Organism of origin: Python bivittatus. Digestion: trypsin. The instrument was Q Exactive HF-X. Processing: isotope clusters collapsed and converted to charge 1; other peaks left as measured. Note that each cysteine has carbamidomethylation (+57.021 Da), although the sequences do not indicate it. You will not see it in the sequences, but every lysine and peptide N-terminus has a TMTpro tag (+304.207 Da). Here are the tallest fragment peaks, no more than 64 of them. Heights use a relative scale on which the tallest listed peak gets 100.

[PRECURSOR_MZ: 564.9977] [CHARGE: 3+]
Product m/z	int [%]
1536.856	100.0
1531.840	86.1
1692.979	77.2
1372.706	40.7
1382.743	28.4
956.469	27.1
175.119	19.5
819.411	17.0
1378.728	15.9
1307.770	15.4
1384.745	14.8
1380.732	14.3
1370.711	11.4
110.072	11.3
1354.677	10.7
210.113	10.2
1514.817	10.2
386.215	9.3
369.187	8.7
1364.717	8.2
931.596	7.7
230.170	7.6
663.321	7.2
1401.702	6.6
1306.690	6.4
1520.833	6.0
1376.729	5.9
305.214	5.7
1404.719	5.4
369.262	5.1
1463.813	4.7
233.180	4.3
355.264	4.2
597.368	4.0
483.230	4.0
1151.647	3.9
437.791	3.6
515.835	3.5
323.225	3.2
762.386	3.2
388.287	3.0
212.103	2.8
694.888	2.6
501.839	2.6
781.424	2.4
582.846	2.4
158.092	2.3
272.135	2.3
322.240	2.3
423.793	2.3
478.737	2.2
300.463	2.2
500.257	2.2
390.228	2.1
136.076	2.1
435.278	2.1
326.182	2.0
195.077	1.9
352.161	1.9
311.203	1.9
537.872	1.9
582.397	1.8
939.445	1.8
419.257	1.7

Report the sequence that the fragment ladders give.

At charge 3+, a precursor m/z of 564.9977 gives a neutral mass of 1691.971 Da.

y series, reading in from the C-terminus, initial value water plus a proton (19.018):
y1 175.119: +156.101 = R
y3 386.215: +211.096 = perhaps N + P (order unknown)
y4 500.257: +114.042 = N
y5 663.321: +163.064 = Y
y6 762.386: +99.065 = V
y7 819.411: +57.025 = G
y8 956.469: +137.058 = H
The gap from the last y ion to the whole peptide (MH+) is 736.51, which corresponds to K(+304.21) with the terminal +304.21

b ions, from the N-terminus, starting at a proton (1.007):
b? 931.596: +930.589 = an open gap
b? 1307.770: +376.174 = an open gap
From: last b ion; to: whole peptide (MH+ - H2O); difference: 367.20 = an open gap

Combined: KHGVYN(211.096 Da)R. These steps give only the mass of each gap.

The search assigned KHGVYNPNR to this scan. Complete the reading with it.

Gap 211.096 -> PN (211.096)
Its calculated mass is 1691.972 Da, and the precursor gives 1691.971.

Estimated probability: 0.99
Interpreted peaks:
110.072 → imm(H)
136.076 → imm(Y)
158.092 → y1-NH3
175.119 → y1
272.135 → y2-NH3
305.214 → intact tag
369.187 → y3-NH3
369.262 → b1²⁺
386.215 → y3
437.791 → b2²⁺
478.737 → y8²⁺
483.230 → y4-NH3
500.257 → y4
515.835 → b4²⁺
597.368 → b5²⁺
663.321 → y5
762.386 → y6
819.411 → y7
931.596 → b3
939.445 → y8-NH3
956.469 → y8
1307.770 → b6
1692.979 → precursor